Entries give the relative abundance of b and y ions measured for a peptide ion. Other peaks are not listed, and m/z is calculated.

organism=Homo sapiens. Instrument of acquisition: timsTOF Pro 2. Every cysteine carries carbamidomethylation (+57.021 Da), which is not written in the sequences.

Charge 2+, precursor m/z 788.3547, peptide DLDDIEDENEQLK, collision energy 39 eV
260.197[86](y2)  344.145[49](b3)  388.255[41](y3)  459.172[45](b4)  517.298[48](y4)  572.256[30](b5)  631.341[40](y5)  701.299[37](b6)
760.384[35](y6)  816.326[71](b7)  875.411[100](y7)  945.368[21](b8)  1004.453[76](y8)  1117.537[70](y9)  1232.564[55](y10)  1316.512[19](b11)
1347.591[21](y11)

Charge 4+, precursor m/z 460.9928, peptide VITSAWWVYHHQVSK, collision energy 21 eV
314.207[53](b3)  333.213[29](y3)  368.198[51](y6^2+)  401.239[34](b4)  449.730[67](y7^2+)  461.272[23](y4)  472.277[27](b5)  499.264[95](y8^2+)
592.304[100](y9^2+)  598.331[44](y5)  658.356[32](b6)  685.344[31](y10^2+)  720.862[54](y11^2+)  735.390[47](y6)  764.378[73](y12^2+)  814.902[74](y13^2+)
844.435[36](b7)  898.453[27](y7)  997.521[38](y8)

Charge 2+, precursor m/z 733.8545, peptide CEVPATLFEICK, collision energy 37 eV
290.081[59](b2)  389.149[100](b3)  420.228[33](y3)  549.270[56](y4)  696.339[76](y5)  809.423[79](y6)  910.470[33](y7)  1078.560[65](y9)
1177.629[25](y10)

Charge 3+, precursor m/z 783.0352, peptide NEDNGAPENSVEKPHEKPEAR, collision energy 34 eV
473.163[45](b4)  482.254[88](y8^2+)  530.184[50](b5)  601.221[27](b6)  729.389[35](y6)  741.329[25](b14^2+)  809.858[28](b15^2+)  873.942[65](y15^2+)
909.461[43](y16^2+)  937.971[75](y17^2+)  963.501[30](y8)  994.993[100](y18^2+)  1051.475[42](b19^2+)  1052.506[32](y19^2+)  1091.596[26](y9)

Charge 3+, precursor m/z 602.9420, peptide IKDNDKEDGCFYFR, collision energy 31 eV
396.679[40](y5^2+)  425.189[48](y6^2+)  485.251[39](y3)  586.283[65](b5)  588.253[48](b10^2+)  611.271[25](y9^2+)  632.319[59](y4)  661.788[38](b11^2+)
668.785[43](y10^2+)  725.806[100](y11^2+)  743.319[30](b12^2+)  783.320[52](y12^2+)  792.350[28](y5)  847.367[50](y13^2+)  849.371[57](y6)  958.448[39](b8)
964.398[35](y7)  1093.441[24](y8)  1175.500[64](b10)  1221.536[47](y9)

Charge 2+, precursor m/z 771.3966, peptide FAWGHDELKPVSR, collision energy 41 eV
458.272[100](y4)  462.214[67](b4)  586.367[39](y5)  599.273[59](b5)  699.451[65](y6)  828.494[77](y7)  843.342[71](b7)  943.521[43](y8)
1080.580[31](y9)  1084.521[42](b9)  1137.601[53](y10)  1323.680[28](y11)

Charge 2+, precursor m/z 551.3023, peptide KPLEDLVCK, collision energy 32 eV
406.212[100](y3)  634.323[58](y5)  696.393[60](b6)  795.461[63](b7)  876.450[88](y7)  973.502[55](y8)

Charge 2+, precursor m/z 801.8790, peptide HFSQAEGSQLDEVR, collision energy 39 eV
274.187[60](y2)  285.135[86](b2)  372.167[47](b3)  403.230[100](y3)  500.225[71](b4)  518.257[52](y4)  571.262[40](b5)  631.341[82](y5)
700.305[57](b6)  757.326[73](b7)  759.400[21](y6)  844.358[38](b8)  846.432[23](y7)  903.453[64](y8)  972.417[49](b9)  1032.496[88](y9)
1103.533[85](y10)  1200.528[36](b11)  1231.591[44](y11)  1318.623[23](y12)  1329.571[42](b12)

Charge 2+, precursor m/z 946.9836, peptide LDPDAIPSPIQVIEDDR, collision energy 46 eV
290.146[50](y2)  512.235[100](b5)  625.319[99](b6)  746.368[30](y6)  809.404[45](b8)  874.427[45](y7)  987.511[28](y8)  1084.563[33](y9)
1268.648[15](y11)

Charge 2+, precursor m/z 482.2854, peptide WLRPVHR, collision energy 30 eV
312.178[41](y2)  411.246[38](y3)  456.272[32](b3)  508.299[100](y4)  652.393[26](b5)  789.452[56](b6)